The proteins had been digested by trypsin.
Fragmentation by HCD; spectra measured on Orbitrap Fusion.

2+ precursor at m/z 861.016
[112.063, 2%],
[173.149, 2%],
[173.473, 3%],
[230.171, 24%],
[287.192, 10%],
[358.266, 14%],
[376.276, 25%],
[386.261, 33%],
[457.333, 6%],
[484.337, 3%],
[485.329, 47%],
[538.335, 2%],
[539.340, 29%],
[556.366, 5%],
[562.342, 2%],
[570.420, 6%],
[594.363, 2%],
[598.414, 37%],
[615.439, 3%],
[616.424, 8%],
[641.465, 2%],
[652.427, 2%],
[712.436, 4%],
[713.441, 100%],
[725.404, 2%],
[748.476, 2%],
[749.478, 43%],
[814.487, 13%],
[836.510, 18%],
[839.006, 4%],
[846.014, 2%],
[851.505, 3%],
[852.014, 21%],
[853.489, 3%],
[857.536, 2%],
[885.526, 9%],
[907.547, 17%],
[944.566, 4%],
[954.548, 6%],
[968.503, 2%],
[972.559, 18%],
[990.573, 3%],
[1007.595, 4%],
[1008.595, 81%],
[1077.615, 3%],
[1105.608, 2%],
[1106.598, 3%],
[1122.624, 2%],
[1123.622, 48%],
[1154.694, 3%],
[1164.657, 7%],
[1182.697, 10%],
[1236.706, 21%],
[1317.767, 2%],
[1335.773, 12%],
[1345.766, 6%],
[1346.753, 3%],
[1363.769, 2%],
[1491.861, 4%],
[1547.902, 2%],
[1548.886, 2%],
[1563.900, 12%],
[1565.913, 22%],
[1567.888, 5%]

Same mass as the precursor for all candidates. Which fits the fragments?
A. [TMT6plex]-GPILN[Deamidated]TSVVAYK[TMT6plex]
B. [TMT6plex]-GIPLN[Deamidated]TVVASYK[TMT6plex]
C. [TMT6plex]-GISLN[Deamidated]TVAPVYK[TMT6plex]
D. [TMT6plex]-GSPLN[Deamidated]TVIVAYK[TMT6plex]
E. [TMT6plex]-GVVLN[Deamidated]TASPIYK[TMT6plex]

Choice E, [TMT6plex]-GVVLN[Deamidated]TASPIYK[TMT6plex].

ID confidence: 99%
Fragment ions: {"230.17": "intact tag", "287.19": "b1", "358.27": "a2", "376.28": "y1", "386.26": "b2", "457.33": "a3", "485.33": "b3", "539.34": "y2", "570.42": "a4", "598.41": "b4", "652.43": "y3", "713.44": "b5", "749.48": "y4", "814.49": "b6", "836.51": "y5", "852.01": "precursor-H2O++", "857.54": "a7", "885.53": "b7", "907.55": "y6", "944.57": "a8", "954.55": "b8-H2O", "972.56": "b8", "1008.60": "y7", "1105.61": "y8-H2O", "1106.60": "y8-NH3", "1123.62": "y8", "1154.69": "a10", "1182.70": "b10", "1236.71": "y9", "1317.77": "y10-H2O", "1335.77": "y10", "1345.77": "b11"}